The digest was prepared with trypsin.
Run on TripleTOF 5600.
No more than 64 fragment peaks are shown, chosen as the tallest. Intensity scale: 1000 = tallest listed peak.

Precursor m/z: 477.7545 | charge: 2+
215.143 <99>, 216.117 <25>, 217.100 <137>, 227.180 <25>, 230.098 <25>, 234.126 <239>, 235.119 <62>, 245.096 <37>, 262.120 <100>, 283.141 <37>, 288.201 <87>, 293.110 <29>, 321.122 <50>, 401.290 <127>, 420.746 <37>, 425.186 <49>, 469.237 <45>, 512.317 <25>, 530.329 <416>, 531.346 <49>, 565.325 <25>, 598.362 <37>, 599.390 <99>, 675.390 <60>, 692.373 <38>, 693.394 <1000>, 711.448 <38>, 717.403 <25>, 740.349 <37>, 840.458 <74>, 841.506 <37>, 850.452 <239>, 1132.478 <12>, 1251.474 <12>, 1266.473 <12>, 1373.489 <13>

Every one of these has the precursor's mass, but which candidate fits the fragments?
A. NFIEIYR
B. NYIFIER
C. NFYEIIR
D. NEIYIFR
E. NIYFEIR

C (NFYEIIR). Matched b and y ions: 3 for A, 1 for B, 7 for C, 1 for D and 2 for E.

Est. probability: 99%
Peak annotations:
288.20: y2 +IR
401.29: y3 +I
530.33: y4 +E
693.39: y5 +Y
840.46: y6 +F
262.12: b2 +NF
425.19: b3 +Y
512.32: y4-H2O
675.39: y5-H2O
245.10: b2-NH3
234.13: a2
469.24: precursor-NH3^2